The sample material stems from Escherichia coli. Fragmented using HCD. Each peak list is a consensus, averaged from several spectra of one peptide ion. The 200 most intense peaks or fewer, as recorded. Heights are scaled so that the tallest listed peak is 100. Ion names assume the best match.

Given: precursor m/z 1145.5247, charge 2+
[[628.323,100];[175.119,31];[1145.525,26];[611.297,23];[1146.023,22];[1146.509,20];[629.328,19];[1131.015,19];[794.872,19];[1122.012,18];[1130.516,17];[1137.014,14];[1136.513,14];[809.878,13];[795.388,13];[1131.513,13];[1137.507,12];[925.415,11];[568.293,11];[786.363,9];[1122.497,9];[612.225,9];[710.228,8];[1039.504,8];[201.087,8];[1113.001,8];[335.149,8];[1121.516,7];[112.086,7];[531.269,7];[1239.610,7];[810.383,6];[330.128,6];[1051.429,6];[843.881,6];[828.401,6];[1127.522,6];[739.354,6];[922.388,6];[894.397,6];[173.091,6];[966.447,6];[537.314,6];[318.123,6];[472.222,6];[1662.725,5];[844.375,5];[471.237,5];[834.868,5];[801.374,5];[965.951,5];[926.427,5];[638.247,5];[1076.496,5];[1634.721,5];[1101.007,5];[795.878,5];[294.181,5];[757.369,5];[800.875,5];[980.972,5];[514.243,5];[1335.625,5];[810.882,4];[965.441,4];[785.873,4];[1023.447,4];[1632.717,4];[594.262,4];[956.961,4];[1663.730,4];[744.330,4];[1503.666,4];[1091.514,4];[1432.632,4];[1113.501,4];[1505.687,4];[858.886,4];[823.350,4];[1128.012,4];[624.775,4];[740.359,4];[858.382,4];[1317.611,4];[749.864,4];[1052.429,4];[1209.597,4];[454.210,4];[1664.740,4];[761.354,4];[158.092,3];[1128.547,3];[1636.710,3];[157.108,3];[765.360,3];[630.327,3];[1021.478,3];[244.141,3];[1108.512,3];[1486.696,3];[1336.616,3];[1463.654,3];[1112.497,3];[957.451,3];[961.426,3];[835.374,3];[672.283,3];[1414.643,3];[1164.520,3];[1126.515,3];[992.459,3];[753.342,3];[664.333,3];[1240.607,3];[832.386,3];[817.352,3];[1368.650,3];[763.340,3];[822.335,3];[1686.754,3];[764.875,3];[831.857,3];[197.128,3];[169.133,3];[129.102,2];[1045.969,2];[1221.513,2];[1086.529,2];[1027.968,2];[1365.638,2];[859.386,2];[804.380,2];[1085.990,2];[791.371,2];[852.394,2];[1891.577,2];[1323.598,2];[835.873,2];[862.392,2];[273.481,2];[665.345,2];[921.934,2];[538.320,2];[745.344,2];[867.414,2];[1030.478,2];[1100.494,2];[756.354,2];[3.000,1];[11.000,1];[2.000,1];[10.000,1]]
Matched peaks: 175.119 = y1 +R | 335.149 = y2 +C(+57.02) | 531.269 = y4 +PV | 628.323 = y5 +P | 757.369 = y6 +E | 828.401 = y7 +A | 1039.504 = y9 +PN | 1126.515 = y10 +S | 1239.610 = y11 +I | 1368.650 = y12 +E | 980.972 = y18++ | 201.087 = b2 +AE | 330.128 = b3 +E | 710.228 = b7 | 922.388 = b9 +LV | 1051.429 = b10 +E | 1164.520 = b11 +I | 1662.725 = b16 | 157.108 = y1-H2O | 158.092 = y1-NH3 | 318.123 = y2-NH3 | 514.243 = y4-NH3 | 611.297 = y5-NH3 | 739.354 = y6-H2O | 925.415 = y8-NH3 | 1021.478 = y9-H2O | 1108.512 = y10-H2O | 858.382 = y15-H2O++ | 1101.007 = y20-H2O++ | 173.091 = a2 | 894.397 = a9 | 1023.447 = a10 | 1634.721 = a16 | 1136.513 = precursor-H2O++ | 1145.525 = precursor++ | 169.133 = internal-PV-CO | 197.128 = internal-PV | 294.181 = internal-PPV | 454.210 = internal-PPVC(+57.02) | 112.086 = R-NH3 immonium | 629.328 = y5 isotope | 630.327 = y5 2nd isotope | 740.359 = y6-H2O isotope | 858.886 = y15-H2O++ isotope | 859.386 = y15-H2O++ 2nd isotope | 926.427 = y8-NH3 isotope | 1052.429 = b10 isotope | 1137.014 = precursor-H2O++ isotope | 1137.507 = precursor-H2O++ 2nd isotope | 1146.023 = precursor++ isotope | 1146.509 = precursor++ 2nd isotope | 1240.607 = y11 isotope | 1663.730 = b16 isotope | 1664.740 = b16 2nd isotope
Interpretation: AEEAGVDLVEISPNAEPPVC(+57.02)R with a potassium ion in place of a proton (+37.956 Da); the site is not settled
Probability: 0.99
Lower-ranked matches: none in contention
From protein: Translation initiation factor IF-3 (infC, P0A707)
Residues: 46-66
Species: Escherichia coli